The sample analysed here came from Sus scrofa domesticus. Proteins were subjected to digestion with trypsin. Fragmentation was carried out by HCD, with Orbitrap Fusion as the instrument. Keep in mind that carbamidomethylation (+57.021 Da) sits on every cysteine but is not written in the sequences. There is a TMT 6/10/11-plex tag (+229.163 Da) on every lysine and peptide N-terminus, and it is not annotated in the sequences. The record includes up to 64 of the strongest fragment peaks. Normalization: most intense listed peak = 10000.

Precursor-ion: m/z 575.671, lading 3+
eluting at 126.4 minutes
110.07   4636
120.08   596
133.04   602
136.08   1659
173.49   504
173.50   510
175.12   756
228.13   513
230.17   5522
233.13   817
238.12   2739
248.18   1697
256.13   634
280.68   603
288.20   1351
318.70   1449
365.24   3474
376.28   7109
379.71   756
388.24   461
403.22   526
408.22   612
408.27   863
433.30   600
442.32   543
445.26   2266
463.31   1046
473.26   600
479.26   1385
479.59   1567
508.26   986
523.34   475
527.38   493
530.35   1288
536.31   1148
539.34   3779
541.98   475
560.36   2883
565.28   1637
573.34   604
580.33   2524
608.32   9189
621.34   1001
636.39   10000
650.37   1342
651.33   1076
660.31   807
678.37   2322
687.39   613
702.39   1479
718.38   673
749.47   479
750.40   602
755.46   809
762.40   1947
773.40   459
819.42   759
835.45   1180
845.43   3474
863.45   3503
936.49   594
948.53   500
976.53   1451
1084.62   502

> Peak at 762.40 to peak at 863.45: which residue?
The spacing comes out at 101.05. That corresponds to threonine (T), residue mass 101.05.

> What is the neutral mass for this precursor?
The m/z less the proton mass (1.00728), all multiplied by 3, is 1723.991 Da.

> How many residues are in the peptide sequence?
12 residues long.

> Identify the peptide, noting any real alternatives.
{"SAGYPGTLIPYK": "99%"}

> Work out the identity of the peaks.
136.08 = immonium Y; 230.17 = intact tag; 238.12 = internal PGT-H2O; 256.13 = internal PGT; 318.70 = y3++; 376.28 = y1; 388.24 = b2; 445.26 = b3; 539.34 = y2; 580.33 = a4; 608.32 = b4; 636.39 = y3; 749.47 = y4; 762.40 = b6; 835.45 = a7; 845.43 = b7-H2O; 863.45 = b7; 948.53 = a8; 976.53 = b8

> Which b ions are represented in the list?
b2, b3, b4, b6, b7 and b8.

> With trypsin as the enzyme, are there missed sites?
Zero.

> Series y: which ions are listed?
y1, y2, y3 and y4.

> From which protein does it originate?
Dehydrogenase/reductase SDR family member 11 (DHRS11, F1S1B9), residues 127 to 138; number of other genes with the same peptide: 4.